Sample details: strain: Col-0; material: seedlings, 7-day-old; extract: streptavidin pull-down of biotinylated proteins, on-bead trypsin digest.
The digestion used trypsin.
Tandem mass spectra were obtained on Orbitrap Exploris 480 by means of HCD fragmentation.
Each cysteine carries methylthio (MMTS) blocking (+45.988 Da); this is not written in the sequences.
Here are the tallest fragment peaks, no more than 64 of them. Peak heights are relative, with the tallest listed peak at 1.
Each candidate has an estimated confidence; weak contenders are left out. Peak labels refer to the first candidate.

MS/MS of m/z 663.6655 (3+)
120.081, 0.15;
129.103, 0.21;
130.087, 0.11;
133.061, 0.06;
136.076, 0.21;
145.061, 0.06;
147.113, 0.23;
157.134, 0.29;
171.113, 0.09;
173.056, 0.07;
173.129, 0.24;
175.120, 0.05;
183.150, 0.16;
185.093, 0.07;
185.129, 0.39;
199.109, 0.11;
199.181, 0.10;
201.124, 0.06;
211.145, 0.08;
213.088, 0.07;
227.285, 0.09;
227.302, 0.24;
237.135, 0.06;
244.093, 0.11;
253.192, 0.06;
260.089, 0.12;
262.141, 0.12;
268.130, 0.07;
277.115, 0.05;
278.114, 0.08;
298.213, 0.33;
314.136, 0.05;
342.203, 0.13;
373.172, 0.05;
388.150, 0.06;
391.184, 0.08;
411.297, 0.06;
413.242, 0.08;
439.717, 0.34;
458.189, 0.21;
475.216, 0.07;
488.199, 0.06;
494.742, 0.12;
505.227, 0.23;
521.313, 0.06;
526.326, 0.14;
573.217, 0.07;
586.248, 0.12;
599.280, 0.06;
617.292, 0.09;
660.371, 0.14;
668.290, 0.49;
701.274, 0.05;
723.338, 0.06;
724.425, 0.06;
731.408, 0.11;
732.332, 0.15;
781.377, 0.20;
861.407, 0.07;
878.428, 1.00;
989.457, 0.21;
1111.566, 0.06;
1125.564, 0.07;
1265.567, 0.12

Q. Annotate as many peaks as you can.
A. 147.113 y1+; 262.141 y2+; 391.184 y3+; 505.227 y4+; 668.290 y5+; 781.377 y6+; 878.428 y7+; 439.717 y7++; 1265.567 y11+; 732.332 y13++; 185.129 b2+; 298.213 b3+; 411.297 b4+; 526.326 b5+; 724.425 b7+; 1111.566 b11+; 129.103 y1-H2O+; 130.087 y1-NH3+; 373.172 y3-H2O+; 488.199 y4-NH3+; 861.407 y7-NH3+; 989.457 y8-NH3+; 494.742 y8-H2O++; 723.338 y13-H2O++; 157.134 a2+; 145.061 int. SG; 171.113 int. PT-CO; 173.056 int. GD; 183.150 int. PL-CO; 185.093 int. DP-CO; 199.109 int. PT; 211.145 int. PL; 213.088 int. DP; 244.093 int. DQ; 260.089 int. SGD; 278.114 int. YN; 314.136 int. DPT; 342.203 int. IID; 388.150 int. SGDQ; 413.242 int. AIID; 458.189 int. PTSGD; 586.248 int. PTSGDQ; 617.292 int. PLYNE; 136.076 Y immonium

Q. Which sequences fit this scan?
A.
- LAIIDPTSGDQPLYNEDK | 0.99

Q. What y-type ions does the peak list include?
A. y1, y2, y3, y4, y5, y6, y7, y11 and y13.